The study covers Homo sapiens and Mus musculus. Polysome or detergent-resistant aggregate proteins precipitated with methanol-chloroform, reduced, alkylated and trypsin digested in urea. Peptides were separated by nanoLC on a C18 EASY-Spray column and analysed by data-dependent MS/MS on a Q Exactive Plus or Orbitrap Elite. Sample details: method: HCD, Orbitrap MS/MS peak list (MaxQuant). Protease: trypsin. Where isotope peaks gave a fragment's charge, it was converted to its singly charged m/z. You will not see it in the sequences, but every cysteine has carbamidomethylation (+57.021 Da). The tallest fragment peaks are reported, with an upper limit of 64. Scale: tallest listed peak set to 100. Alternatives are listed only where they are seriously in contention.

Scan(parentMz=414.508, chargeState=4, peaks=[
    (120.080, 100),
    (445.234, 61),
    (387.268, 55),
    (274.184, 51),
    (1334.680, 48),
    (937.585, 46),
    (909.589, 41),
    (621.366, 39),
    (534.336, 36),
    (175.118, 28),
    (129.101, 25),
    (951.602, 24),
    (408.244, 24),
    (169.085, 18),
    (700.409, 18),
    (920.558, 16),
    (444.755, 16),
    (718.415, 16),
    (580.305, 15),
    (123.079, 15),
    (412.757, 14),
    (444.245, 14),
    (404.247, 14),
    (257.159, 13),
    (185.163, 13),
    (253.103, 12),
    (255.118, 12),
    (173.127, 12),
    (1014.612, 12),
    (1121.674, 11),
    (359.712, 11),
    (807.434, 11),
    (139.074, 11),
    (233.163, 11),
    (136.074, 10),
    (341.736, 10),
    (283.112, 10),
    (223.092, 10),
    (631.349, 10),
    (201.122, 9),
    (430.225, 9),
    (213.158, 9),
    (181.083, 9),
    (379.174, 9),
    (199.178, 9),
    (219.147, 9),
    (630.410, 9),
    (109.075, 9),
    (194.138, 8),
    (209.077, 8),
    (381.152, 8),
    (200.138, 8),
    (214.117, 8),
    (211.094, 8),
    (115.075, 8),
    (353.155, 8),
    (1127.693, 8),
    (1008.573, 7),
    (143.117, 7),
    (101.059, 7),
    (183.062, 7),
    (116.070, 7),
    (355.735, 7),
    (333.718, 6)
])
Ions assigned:
ion	m/z
y1	175.118
y2	274.184
y3	387.268
y3^2	194.138
y4	534.336
y5	621.366
y6	718.415
y6^2	359.712
b6^2	355.735
b7^2	412.757
b8	937.585
b10	1121.674
y2-17	257.159
y6-18	700.409
b2-17^2	120.080
b7-17^2	404.247
b8-17	920.558
a8	909.589
IV-28 internal	185.163
IV internal	213.158
VN internal	214.117
Peptide call: VRKQVVNIPSFIVR 0.99
Mods: none
Elemental formula: C76H131N23O18
Monoisotopic mass: 1654.0042 Da
Explained intensity: 50%
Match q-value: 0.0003
Protein: Small ribosomal subunit protein uS4 (RPS9, P46781)
Residues: 137-150
Species: Homo sapiens
Neutral mass: 1654.003 Da
Stretches of unproven order: V1-V6